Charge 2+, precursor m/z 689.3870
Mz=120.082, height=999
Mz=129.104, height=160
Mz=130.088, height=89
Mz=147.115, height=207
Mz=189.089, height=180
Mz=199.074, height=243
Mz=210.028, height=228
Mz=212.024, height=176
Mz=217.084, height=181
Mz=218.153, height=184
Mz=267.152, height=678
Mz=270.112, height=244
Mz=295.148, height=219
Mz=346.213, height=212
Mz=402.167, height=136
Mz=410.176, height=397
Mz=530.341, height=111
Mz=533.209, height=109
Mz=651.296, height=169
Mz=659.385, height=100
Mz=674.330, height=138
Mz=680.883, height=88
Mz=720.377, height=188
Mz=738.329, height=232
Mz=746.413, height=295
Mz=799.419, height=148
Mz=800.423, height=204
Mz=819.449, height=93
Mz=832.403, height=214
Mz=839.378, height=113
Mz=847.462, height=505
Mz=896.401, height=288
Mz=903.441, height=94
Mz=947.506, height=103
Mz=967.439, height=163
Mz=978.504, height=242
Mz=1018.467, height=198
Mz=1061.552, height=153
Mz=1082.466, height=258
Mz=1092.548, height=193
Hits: {"RITYADVQNVAK": "90%"}
Modifications: none | Formula: C60H100N18O19 | Monoisotopic mass: 1376.7412 Da | Precursor mass error: +13.2 ppm | Share of listed intensity explained: 13% | Cleavages seen: 6 of 11 | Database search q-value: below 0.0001 | Neutral mass: 1376.759 Da | Order taken from the database: R1-D6
Peak assignments: 147.115 [y(1)], 218.153 [y(2)], 720.377 [b(6)], 819.449 [b(7)], 947.506 [b(8)], 1061.552 [b(9)], 129.104 [y(1)-H2O], 130.088 [y(1)-NH3]
Another precursor seems to contribute: DTANMTSEALAQK, charge 2, m/z 690.33; its peaks: 217.084 [b(2)], 346.213 [y(3)], 402.167 [b(4)], 533.209 [b(5)], 659.385 [y(6)], 746.413 [y(7)], 847.462 [y(8)], 978.504 [y(9)], 1092.548 [y(10)]

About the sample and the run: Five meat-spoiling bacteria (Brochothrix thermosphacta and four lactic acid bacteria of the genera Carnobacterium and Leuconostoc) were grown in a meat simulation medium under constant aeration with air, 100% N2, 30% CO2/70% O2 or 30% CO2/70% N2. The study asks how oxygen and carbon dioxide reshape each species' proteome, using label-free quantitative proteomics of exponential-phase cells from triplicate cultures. Protease used: trypsin. The mass spectrometer used was Q Exactive HF-X, with HCD as the fragmentation method.